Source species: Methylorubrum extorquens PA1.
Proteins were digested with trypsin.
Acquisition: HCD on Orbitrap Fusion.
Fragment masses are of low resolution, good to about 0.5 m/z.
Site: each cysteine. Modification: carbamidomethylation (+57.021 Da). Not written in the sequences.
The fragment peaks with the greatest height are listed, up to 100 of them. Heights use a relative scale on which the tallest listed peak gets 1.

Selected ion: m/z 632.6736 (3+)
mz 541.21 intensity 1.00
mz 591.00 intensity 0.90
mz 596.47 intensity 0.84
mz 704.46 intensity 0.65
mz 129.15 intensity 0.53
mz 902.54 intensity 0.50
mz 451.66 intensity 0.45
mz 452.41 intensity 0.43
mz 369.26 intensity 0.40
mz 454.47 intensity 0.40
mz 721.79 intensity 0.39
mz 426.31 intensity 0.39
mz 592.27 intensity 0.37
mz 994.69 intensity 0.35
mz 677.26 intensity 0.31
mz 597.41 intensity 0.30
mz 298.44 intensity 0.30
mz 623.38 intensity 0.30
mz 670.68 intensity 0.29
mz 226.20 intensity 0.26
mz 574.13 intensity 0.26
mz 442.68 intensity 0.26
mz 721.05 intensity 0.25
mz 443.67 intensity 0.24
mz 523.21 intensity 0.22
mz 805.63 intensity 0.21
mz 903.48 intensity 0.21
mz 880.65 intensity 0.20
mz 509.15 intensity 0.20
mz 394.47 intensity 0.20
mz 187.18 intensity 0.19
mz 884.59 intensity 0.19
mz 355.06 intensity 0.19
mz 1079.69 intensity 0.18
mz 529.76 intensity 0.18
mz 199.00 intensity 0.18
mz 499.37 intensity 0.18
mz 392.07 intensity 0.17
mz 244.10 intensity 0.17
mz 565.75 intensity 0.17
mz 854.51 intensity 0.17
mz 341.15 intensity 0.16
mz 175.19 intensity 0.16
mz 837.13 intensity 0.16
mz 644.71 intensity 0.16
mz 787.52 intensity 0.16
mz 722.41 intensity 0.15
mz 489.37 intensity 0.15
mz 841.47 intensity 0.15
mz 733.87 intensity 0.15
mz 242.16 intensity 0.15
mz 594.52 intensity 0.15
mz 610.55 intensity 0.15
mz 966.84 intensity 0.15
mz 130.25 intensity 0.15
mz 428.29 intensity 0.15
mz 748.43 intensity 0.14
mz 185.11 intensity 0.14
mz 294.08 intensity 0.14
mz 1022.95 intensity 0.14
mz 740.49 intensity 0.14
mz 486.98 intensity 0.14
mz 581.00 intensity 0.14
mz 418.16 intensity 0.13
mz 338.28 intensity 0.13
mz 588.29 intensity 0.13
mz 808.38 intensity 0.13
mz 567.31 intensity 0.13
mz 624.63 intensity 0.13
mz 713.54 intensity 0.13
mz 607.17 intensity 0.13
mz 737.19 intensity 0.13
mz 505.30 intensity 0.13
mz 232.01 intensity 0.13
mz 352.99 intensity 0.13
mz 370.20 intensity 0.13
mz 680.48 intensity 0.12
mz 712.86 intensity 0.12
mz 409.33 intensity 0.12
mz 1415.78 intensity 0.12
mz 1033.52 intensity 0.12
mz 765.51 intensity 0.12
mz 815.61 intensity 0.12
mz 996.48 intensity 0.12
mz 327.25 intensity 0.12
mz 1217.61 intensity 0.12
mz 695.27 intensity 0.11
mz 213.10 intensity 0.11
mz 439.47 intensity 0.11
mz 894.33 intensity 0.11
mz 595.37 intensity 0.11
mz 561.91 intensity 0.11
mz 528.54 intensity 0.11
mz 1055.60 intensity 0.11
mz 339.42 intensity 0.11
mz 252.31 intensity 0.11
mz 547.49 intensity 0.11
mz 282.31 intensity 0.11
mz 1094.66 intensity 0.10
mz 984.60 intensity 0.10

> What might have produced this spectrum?
LKLVPGAEADPTLSEAER (almost certain)

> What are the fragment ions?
{"704.46": "y6", "902.54": "y8", "454.47": "b4", "721.79": "y14++", "994.69": "b10", "805.63": "y7", "903.48": "y8 isotope", "175.19": "y1", "787.52": "y7-H2O", "352.99": "y6++", "1217.61": "y11"}

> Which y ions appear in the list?
y1, y6, y7, y8, y11 and y14.

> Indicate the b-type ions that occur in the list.
b4 and b10.

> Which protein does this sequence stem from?
DNA polymerase III subunit gamma/tau (dnaX, A0AAX3WK65), residues 327 to 344.

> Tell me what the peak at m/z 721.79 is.
m/z: 721.79 | Ion: y14++ | Description: the last 14 residues (PGAEADPTLSEAER), charge 2+